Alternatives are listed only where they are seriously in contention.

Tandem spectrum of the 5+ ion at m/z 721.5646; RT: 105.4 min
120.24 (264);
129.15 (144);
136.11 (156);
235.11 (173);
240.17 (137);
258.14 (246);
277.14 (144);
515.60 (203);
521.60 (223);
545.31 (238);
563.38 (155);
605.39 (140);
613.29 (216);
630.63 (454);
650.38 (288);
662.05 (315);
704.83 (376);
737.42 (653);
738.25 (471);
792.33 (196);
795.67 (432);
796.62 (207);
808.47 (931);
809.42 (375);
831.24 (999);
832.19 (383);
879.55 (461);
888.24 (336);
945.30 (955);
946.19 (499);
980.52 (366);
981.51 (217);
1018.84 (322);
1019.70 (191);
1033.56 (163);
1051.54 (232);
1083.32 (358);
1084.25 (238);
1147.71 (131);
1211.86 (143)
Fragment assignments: {"563.38": "y5", "650.38": "y6 +S", "737.42": "y7 +S", "808.47": "y8 +A", "879.55": "y9 +A", "980.52": "y10 +T", "1051.54": "y11 +A", "613.29": "b5", "795.67": "b13++", "831.24": "b14++ +A", "945.30": "b16++ +LD", "630.63": "b16+++", "1018.84": "b17++ +F", "1083.32": "b18++ +E", "1211.86": "b20++ +QE", "129.15": "y1-H2O", "258.14": "y2-H2O", "545.31": "y5-H2O", "1033.56": "y11-H2O", "120.24": "imm(F)", "136.11": "imm(Y)", "809.42": "y8 isotope", "981.51": "y10 isotope"}
Likeliest peptide: EIVRDIKEKLCYVALDFEQEMATAASSSSLEK (prob. 90%)
Mods: none | Formula: C156H255N39O54S2 | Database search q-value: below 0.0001 | Stretches of unproven order: E1-D5, I6-V13, L15-D16, Q19-E20, S28-K32

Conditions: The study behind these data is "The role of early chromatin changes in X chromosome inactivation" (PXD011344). The origin of the sample is Mus musculus. Sample details: strain: TX1072 female embryonic stem cell line or derived clone; material: embryonic stem cell nuclear extract; extract: anti-FLAG immunoprecipitation, on-bead digest. The proteins had been digested by trypsin. Measured on Orbitrap Fusion (HCD). MS2 resolution: low (0.5 m/z tolerance).